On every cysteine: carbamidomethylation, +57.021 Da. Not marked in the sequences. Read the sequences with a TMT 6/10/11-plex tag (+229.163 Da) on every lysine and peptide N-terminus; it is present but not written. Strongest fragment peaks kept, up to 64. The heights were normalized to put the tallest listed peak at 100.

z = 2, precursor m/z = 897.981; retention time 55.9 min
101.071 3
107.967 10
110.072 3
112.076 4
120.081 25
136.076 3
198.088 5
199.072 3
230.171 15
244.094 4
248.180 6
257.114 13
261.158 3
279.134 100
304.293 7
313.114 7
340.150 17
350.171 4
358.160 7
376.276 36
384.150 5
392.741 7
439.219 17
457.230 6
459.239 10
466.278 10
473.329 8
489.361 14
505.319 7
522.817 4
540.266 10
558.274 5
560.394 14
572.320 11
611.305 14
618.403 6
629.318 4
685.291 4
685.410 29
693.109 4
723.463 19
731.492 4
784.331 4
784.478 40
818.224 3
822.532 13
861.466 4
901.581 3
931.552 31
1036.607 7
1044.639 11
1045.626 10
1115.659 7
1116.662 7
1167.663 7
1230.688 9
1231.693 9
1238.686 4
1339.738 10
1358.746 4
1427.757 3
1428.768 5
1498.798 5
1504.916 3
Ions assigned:
mz,ion
279.13,y2
350.17,y3
459.24,b2
572.32,b3
685.41,b4
784.48,b5
931.55,b6
1044.64,b7
1115.66,b8
1230.69,b9
1358.75,b10
1427.76,b11-H2O
1428.77,b11-NH3
1498.80,b12-H2O
244.09,int. DQ
261.16,int. FL
101.07,imm Q
120.08,imm F
136.08,imm Y
230.17,tag ion
1116.66,b8 13C
1231.69,b9 13C
Rank 1: NDLIVFLADQSAPY - confident
Elemental formula: C80[13C]4H128N17[15N]O25
Explained intensity: 49%
Bonds covered: 11 of 13
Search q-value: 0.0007
Peptide ends: one end was not made by the enzyme

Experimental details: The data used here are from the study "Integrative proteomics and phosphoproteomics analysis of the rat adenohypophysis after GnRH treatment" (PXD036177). The sample was prepared from Rattus norvegicus. Proteolysis: trypsin. The peptide ions were fragmented by HCD; the mass spectrometer was Q Exactive HF.